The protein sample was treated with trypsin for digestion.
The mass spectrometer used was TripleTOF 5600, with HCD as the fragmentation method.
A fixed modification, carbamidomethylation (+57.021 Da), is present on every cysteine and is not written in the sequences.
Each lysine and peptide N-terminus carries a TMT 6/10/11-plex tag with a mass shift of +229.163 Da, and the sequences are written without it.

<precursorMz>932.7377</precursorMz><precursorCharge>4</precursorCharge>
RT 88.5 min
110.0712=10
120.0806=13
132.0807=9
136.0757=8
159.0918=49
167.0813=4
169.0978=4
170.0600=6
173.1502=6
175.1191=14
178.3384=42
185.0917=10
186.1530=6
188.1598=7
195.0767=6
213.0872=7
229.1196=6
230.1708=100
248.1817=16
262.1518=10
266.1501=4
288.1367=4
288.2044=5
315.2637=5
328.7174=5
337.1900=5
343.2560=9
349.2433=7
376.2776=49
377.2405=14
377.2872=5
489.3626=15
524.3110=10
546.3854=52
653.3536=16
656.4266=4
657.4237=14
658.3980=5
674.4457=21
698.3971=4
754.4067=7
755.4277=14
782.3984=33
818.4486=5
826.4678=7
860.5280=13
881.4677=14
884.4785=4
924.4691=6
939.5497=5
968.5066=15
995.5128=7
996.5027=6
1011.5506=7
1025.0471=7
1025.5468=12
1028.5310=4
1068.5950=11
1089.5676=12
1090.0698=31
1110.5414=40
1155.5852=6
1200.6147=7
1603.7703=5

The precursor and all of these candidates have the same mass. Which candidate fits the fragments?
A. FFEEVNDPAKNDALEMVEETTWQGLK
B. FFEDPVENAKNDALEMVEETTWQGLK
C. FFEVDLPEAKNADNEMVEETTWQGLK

A fits best.

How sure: 99%
Explained peaks: {"230.1708": "tag ion", "546.3854": "y(3)", "376.2776": "y(1)", "159.0918": "imm(W)", "1110.5414": "b(7)", "782.3984": "b(4)", "674.4457": "y(4)", "653.3536": "b(3)", "968.5066": "b(13)++", "489.3626": "y(2)", "755.4277": "int. PAKND", "881.4677": "b(5)", "657.4237": "y(4)-NH3", "377.2405": "b(1)", "120.0806": "imm(F)", "860.5280": "y(5)", "1025.5468": "b(14)++ isotope", "1089.5676": "b(15)++", "524.3110": "b(2)", "185.0917": "int. DP-CO", "754.4067": "a(4)", "995.5128": "b(6)", "349.2433": "a(1)", "826.4678": "int. PAKNDA", "1025.0471": "b(14)++", "213.0872": "int. DP", "229.1196": "int. EV", "924.4691": "b(12)-NH3++", "818.4486": "b(10)++", "169.0978": "int. PA", "288.1367": "int. TW"}